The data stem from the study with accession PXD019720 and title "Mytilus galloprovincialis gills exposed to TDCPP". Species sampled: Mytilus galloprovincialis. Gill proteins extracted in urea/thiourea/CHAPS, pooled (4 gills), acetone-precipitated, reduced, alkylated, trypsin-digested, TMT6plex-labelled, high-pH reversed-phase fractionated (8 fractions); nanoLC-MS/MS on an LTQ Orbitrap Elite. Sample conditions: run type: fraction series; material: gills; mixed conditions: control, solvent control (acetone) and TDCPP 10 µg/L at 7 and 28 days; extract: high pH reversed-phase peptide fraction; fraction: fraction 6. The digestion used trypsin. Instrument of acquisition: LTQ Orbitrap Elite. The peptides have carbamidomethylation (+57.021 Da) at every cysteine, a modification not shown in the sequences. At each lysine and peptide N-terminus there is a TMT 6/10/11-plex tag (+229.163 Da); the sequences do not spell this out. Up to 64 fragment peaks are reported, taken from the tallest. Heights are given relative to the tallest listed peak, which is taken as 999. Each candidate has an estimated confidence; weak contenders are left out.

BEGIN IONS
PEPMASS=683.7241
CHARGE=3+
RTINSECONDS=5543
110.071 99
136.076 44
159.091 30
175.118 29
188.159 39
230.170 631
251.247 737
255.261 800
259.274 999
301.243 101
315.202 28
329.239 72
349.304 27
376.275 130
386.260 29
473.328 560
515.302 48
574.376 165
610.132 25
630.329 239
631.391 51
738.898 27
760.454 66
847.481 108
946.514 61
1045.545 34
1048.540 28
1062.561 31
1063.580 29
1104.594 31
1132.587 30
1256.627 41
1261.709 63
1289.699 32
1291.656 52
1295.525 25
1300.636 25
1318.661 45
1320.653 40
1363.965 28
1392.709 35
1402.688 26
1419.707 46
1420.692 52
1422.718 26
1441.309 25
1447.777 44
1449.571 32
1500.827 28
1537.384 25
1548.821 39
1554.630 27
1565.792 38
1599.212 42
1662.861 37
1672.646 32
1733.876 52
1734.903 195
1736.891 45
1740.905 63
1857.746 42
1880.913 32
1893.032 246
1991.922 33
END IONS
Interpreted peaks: W immonium 159.091; cleaved tag 230.170; a1 301.243; b1 329.239; y1 376.275; b2 386.260; y2 473.328; b3 515.302; y3 574.376; b4 630.329; y4 760.454; y5 847.481; y7-17 1045.545; a8 1261.709; b8 1289.699
Interpretation: VGEDKNTSWTPK (confident)
Formula: C83[13C]12H152N19[15N]3O27
Calculated monoisotopic mass: 2048.1511 Da
Precursor mass error: -0.3 ppm
Matched intensity: 33%
Bonds covered: 9 of 11
From protein: Peptidase S9 prolyl oligopeptidase catalytic domain-containing protein (MGAL_10B015436, A0A8B6CZV8)
Measured neutral mass: 2048.150 Da
Order taken from the database: K5-T7